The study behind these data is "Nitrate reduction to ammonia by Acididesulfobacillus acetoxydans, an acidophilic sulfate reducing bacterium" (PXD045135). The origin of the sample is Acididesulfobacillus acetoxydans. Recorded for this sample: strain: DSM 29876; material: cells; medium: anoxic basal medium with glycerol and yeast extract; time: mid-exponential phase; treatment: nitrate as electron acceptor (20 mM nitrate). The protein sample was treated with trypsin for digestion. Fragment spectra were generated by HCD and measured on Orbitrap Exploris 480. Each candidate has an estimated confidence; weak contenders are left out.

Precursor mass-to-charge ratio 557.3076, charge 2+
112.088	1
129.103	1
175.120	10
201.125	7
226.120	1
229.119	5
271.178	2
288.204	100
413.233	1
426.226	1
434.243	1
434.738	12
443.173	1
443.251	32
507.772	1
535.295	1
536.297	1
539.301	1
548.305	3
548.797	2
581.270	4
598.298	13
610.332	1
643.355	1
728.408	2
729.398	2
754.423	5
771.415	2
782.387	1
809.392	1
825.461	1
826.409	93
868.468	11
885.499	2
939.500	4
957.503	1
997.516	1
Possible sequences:
1) VEPQRTDLR, confident
Calculated monoisotopic mass: 1112.5938 Da
Error: +6.1 ppm
Bond coverage: 5 of 8
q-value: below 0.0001
Source protein: 2-oxoglutarate oxidoreductase (DEACI_2536, A0A8S0XC69)
Position in protein: 100-108
Organism: Acididesulfobacillus acetoxydans
Ions assigned: 288.204 (y_2) | 826.409 (b_7) | 443.251 (y_7^2) | 598.298 (int(PQRTD)) | 434.738 (y_7-NH3^2) | 868.468 (y_7-NH3) | 175.120 (y_1) | 201.125 (a_2) | 229.119 (b_2) | 939.500 (b_8) | 548.305 (p-H2O^2) | 271.178 (y_2-NH3) | 885.499 (y_7) | 771.415 (y_6-NH3) | 548.797 (p-NH3^2) | 643.355 (y_5-NH3) | 507.772 (y_8^2) | 226.120 (int(PQ)) | 112.088 (imm R-NH3) | 610.332 (b_5) | 997.516 (y_8-NH3) | 434.243 (y_7-H2O^2)